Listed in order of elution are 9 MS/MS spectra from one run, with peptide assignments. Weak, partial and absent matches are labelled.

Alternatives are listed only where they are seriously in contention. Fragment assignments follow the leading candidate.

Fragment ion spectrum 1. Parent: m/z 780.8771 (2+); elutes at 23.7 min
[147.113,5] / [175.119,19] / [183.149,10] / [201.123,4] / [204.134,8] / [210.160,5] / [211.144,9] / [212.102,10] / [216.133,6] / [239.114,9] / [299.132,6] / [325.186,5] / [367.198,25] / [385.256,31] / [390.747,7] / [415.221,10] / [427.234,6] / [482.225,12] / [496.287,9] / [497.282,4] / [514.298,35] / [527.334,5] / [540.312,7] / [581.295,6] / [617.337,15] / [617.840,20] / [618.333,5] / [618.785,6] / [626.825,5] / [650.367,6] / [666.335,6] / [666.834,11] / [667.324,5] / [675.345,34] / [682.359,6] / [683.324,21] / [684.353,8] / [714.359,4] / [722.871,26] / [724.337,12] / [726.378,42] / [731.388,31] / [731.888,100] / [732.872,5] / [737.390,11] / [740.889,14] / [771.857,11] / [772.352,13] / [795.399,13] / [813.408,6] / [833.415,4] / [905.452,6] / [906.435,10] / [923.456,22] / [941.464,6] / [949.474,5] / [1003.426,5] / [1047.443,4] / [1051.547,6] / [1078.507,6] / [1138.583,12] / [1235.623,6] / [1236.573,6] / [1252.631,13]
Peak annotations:
  175.12 y1 +R
  385.26 y3 +PL
  514.30 y4 +E
  726.38 y6 +PD
  618.79 y10 2+
  724.34 y12 2+ +PN
  211.14 b2 +LP
  325.19 b3 +N
  540.31 b5 +SK
  1047.44 b9
  496.29 y4-H2O
  795.40 y7-H3PO4
  923.46 y8-H3PO4
  1003.43 y8-H2O
  1051.55 y9-H3PO4
  1138.58 y10-H3PO4
  1252.63 y11-H3PO4
  675.35 y12-H3PO4 2+
  650.37 b6-H2O
  737.39 b7-H3PO4
  949.47 b9-H3PO4
  1078.51 b10-H3PO4
  183.15 a2
  731.89 p-H3PO4 2+
  212.10 int(PN)
  216.13 int(SK)
  299.13 int(PNS)
Call: LPNSKQS(ph)PDEPLR [98%]
Modifications: phosphorylation on S7
Formula: C63H106N19O25P
Intensity explained: 56%
Taxon: Mus musculus
Measured neutral mass: 1559.740 Da

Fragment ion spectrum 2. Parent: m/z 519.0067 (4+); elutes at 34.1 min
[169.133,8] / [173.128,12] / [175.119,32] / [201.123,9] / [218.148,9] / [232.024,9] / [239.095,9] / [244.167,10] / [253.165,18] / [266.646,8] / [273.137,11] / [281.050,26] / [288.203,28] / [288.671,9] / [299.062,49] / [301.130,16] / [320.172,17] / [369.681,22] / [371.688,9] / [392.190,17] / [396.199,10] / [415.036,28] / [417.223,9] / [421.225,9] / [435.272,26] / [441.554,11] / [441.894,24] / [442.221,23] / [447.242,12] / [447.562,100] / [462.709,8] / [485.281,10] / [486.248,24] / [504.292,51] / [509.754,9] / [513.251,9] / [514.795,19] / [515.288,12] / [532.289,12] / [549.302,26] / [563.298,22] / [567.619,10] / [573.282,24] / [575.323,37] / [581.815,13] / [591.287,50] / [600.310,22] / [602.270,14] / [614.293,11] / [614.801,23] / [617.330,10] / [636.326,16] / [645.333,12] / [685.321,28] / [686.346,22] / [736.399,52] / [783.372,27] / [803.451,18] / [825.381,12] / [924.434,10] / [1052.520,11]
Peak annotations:
  218.15 y2 +AK
  803.45 y7
  514.80 y9 2+ +PQ
  685.32 y12 2+ +SSS(ph)
  320.17 b2 +RY
  417.22 b3 +P
  591.29 b5 +SS
  396.20 b7 2+ +IS
  201.12 y2-NH3
  549.30 y10-H3PO4 2+
  636.33 y12-H3PO4 2+
  736.40 y14-H3PO4 2+
  486.25 b4-H2O
  573.28 b5-H2O
Call: RYPSSISSS(ph)PQKDLTQAK [90%]
Modifications: phosphorylation on S9
Formula: C85H142N25O33P
Intensity explained: 26%
Measured neutral mass: 2071.998 Da

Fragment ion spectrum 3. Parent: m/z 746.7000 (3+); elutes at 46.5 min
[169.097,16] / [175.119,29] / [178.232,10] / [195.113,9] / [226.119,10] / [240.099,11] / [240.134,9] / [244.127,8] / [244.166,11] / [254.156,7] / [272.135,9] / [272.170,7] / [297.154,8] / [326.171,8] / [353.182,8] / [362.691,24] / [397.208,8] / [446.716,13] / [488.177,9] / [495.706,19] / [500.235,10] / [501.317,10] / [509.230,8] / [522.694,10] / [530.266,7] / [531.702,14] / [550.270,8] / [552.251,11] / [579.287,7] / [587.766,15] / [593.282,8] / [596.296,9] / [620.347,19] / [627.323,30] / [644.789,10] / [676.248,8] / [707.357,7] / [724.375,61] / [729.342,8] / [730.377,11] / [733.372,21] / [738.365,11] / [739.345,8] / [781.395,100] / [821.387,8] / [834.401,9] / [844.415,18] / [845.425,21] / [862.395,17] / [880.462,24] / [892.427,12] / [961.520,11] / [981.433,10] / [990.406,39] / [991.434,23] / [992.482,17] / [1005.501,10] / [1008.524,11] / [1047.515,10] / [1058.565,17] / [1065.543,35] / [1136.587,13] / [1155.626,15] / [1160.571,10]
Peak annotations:
  175.12 y1 +R
  530.27 y6
  627.32 y7 +P
  724.38 y8 +P
  362.69 y8 2+
  781.40 y9 +G
  880.46 y10 +V
  1008.52 y12 +GA
  1065.54 y13 +G
  1136.59 y14 +A
  729.34 b16 2+
  676.25 b6-NH3
  226.12 int(PAG)
  297.15 int(PAGA)
Call: RNGS(ph)PTPAGALAGGAVGPPGGPGSR [50%] / RNGSPT(ph)PAGALAGGAVGPPGGPGSR [40%]
Same sequence; the site is what is uncertain.
Taxon: Mus musculus
Measured neutral mass: 2237.078 Da

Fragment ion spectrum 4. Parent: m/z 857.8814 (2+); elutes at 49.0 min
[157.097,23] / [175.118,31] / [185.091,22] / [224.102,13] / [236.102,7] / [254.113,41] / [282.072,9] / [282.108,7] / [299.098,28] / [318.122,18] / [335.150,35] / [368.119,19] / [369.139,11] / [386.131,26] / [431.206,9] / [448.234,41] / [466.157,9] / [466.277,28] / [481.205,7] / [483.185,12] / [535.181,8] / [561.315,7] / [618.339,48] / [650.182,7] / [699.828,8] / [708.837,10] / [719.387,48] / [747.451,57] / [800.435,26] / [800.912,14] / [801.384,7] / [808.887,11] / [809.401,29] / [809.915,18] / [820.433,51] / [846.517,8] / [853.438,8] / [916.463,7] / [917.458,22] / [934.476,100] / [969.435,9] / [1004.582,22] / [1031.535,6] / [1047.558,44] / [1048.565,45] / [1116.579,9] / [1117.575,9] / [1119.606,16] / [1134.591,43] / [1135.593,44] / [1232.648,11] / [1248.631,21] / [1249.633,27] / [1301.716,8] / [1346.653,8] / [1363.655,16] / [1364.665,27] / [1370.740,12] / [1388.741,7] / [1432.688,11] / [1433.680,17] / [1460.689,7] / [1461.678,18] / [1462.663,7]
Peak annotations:
  175.12 y1 +R
  335.15 y2 +C(cam)
  448.23 y3 +I
  561.32 y4 +I
  618.34 y5 +G
  719.39 y6 +T
  820.43 y7 +T
  934.48 y8 +N
  1047.56 y9 +L
  1134.59 y10 +S
  1248.63 y11 +N
  1363.66 y12 +D
  185.09 b2 +SP
  318.12 y2-NH3
  431.21 y3-NH3
  916.46 y8-H2O
  917.46 y8-NH3
  1116.58 y10-H2O
  1117.58 y10-NH3
  1432.69 y13-H3PO4
  254.11 b3-H3PO4
  369.14 b4-H3PO4
  483.19 b5-H3PO4
  650.18 b6-H2O
  157.10 a2
  808.89 p-H3PO4 2+
  1048.57 y9 M+1
  1135.59 y10 M+1
  1249.63 y11 M+1
  1433.68 y13-H3PO4 M+1
Call: SPS(ph)DNSLNTTGIIC(cam)R [95%]
Modifications: phosphorylation on S3 and carbamidomethylation on C14
Formula: C65H112N21O29PS
Intensity explained: 62%
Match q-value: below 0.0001
Taxon: Mus musculus
Measured neutral mass: 1713.748 Da

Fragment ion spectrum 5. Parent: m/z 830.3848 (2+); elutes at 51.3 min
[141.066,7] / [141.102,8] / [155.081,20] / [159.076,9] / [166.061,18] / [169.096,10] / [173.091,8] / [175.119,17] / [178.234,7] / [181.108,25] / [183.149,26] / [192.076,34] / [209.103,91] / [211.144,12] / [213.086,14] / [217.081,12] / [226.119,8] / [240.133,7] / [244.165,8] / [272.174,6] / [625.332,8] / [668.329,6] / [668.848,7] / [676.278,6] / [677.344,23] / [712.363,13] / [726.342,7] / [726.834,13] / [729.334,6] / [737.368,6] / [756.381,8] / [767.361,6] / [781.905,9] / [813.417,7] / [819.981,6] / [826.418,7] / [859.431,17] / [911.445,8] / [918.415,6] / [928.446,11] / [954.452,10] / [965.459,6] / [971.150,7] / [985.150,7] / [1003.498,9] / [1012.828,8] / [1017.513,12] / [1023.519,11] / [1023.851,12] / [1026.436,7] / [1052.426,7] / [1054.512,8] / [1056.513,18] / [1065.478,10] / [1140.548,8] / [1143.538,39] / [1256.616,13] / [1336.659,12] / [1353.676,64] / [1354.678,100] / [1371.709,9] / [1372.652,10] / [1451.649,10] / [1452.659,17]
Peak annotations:
  175.12 y1 +R
  625.33 y5
  712.36 y6 +S
  859.43 y7 +F
  1026.44 y8 +S(ph)
  1451.65 y12
  726.34 y12 2+
  209.10 b2 +AH
  928.45 y8-H3PO4
  1056.51 y9-H3PO4
  1143.54 y10-H3PO4
  1256.62 y11-H3PO4
  1353.68 y12-H3PO4
  677.34 y12-H3PO4 2+
  181.11 a2
  1354.68 y12-H3PO4 M+1
  1452.66 y12 M+1
Call: AHPLSQS(ph)FSSYSIR [98%]
Modifications: phosphorylation on S7
Formula: C70H107N20O25P
Intensity explained: 51%
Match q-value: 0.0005
Taxon: Mus musculus
Measured neutral mass: 1658.755 Da

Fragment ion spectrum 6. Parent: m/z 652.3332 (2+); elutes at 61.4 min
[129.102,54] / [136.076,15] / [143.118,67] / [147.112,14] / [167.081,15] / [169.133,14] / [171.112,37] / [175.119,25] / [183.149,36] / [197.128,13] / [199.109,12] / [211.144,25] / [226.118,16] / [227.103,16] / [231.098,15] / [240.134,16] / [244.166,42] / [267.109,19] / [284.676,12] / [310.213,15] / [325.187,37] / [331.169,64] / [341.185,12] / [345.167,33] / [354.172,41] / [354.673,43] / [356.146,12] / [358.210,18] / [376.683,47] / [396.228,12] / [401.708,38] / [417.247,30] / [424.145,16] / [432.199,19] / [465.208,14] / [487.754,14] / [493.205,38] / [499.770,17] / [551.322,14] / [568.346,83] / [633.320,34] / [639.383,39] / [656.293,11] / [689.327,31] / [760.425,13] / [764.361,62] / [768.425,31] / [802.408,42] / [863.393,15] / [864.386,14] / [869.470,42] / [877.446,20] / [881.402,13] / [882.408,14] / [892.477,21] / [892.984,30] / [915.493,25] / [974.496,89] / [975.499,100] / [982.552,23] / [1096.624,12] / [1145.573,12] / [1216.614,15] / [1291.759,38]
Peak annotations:
  147.11 y1 +K
  633.32 y5
  764.36 y6 +M
  877.45 y7 +I
  974.50 y8 +P
  487.75 y8 2+
  231.10 b2 +TE
  129.10 y1-H2O
  975.50 y8 M+1
Call: TEVPIMTEQQK [90%]
Modifications: none
Formula: C55H94N14O20S
Intensity explained: 22%
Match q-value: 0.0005
Taxon: Mus musculus
Measured neutral mass: 1302.652 Da

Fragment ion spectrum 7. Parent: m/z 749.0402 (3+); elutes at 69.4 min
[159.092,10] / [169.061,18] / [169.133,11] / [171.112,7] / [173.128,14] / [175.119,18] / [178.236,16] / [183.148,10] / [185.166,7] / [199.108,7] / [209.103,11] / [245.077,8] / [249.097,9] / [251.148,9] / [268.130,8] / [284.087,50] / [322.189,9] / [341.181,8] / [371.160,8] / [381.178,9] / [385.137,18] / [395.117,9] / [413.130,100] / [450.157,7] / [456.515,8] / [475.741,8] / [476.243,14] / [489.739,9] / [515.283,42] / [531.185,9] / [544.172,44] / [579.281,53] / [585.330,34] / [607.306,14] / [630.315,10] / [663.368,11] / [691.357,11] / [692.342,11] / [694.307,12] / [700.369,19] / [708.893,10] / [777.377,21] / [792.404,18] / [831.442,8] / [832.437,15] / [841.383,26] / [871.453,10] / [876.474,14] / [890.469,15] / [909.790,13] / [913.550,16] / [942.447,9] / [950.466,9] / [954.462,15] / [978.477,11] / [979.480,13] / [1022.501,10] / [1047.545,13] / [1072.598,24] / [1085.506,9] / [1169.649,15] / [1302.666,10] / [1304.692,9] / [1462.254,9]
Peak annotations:
  663.37 y7
  876.47 y9 +NV
  1072.60 y11 +PV
  1169.65 y12 +P
  585.33 y12 2+
  209.10 b2 +AH
  322.19 b3 +L
  691.36 b7-H3PO4
  792.40 b8-H3PO4
  978.48 b9-H3PO4
  489.74 b9-H3PO4 2+
  159.09 imm. W
Call: AHLSNS(ph)VTWPPVNVGSATVTK [35%] / AHLS(ph)NSVTWPPVNVGSATVTK [35%] / AHLSNSVT(ph)WPPVNVGSATVTK [20%]
Same sequence; the site is what is uncertain.
Taxon: Mus musculus
Measured neutral mass: 2244.099 Da

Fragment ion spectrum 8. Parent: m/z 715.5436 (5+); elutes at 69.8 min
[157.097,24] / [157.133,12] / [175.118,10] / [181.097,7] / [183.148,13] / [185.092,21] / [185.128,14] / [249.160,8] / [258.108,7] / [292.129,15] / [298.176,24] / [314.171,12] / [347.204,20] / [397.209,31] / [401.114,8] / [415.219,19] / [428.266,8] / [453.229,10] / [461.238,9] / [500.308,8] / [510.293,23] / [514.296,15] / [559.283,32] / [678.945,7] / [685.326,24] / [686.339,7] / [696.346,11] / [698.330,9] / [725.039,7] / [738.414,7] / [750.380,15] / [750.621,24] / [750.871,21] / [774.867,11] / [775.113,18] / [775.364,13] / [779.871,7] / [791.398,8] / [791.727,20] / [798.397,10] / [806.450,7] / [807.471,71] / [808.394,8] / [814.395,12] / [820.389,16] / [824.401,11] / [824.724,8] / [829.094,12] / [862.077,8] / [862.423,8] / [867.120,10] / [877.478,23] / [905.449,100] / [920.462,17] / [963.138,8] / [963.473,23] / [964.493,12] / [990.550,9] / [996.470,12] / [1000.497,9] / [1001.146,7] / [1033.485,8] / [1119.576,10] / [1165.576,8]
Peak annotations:
  175.12 y1 +R
  347.20 y3 +TA
  559.28 y5 +PD
  185.09 b2 +SP
  298.18 b3 +L
  461.24 b4 +Y
  685.33 y7-H3PO4
  157.10 a2
  258.11 int(AEG)
  314.17 int(LAE)
Call: SPLYQEC(cam)LLAEAEGRPLREPGSSHLGS(ph)PDTAR [90%]
Modifications: carbamidomethylation on C7 and phosphorylation on S27
Formula: C148H238N45O54PS
Intensity explained: 19%
Taxon: Mus musculus
Measured neutral mass: 3572.682 Da

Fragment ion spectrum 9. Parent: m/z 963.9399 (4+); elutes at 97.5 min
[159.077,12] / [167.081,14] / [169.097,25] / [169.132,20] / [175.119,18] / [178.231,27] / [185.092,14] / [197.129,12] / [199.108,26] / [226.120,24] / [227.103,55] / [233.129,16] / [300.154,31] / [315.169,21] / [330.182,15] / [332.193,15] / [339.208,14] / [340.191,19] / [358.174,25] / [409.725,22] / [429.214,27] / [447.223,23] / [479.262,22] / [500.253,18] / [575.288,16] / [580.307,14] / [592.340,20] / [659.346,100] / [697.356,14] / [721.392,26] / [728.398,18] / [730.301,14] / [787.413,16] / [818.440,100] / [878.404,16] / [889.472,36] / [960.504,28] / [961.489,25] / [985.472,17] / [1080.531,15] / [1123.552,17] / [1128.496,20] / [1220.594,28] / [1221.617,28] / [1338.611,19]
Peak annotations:
  332.19 y3 +QGK
  479.26 y4 +F
  592.34 y5 +L
  721.39 y6 +E
  818.44 y7 +P
  409.73 y7 2+
  889.47 y8 +A
  960.50 y9 +A
  659.35 y12 2+ +PPY
  300.15 b3 +IAD
  447.22 b4 +F
  1128.50 b10
  315.17 y3-NH3
  429.21 b4-H2O
  169.10 int(AP)
  199.11 int(PE-CO)
  227.10 int(PE)
  358.17 int(PPY)
  500.25 int(PPYAA)
Call: IADFGFSNEFTFGNKLDTFC(cam)GS(ph)PPYAAPELFQGK [50%] / IADFGFS(ph)NEFTFGNKLDTFC(cam)GSPPYAAPELFQGK [15%] / IADFGFSNEFTFGNKLDT(ph)FC(cam)GSPPYAAPELFQGK [10%] / IADFGFSNEFT(ph)FGNKLDTFC(cam)GSPPYAAPELFQGK [10%]
Same sequence; the site is what is uncertain.
Taxon: Mus musculus
Measured neutral mass: 3851.730 Da

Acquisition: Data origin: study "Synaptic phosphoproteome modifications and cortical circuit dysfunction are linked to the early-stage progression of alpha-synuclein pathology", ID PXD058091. Sample organism: Mus musculus. Mice were injected in the cortex or striatum with mouse alpha-synuclein preformed fibrils (PFFs) or monomeric alpha-synuclein as control to model early synucleinopathy. Phosphoproteomics of sensorimotor cortex homogenates 3 months post-injection compares PFF- versus monomer-injected animals for each injection site. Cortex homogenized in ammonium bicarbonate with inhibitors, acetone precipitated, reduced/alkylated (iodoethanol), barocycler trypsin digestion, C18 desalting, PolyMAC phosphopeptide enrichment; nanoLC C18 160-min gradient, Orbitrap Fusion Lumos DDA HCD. Recorded for this sample: strain: C57; material: sensorimotor cortex homogenate; treatment: alpha-synuclein preformed fibrils; time: 3 months post-injection; extract: phosphopeptide enrichment (PolyMAC). Proteins were subjected to digestion with trypsin. Fragmentation: HCD; instrument: Orbitrap Fusion Lumos.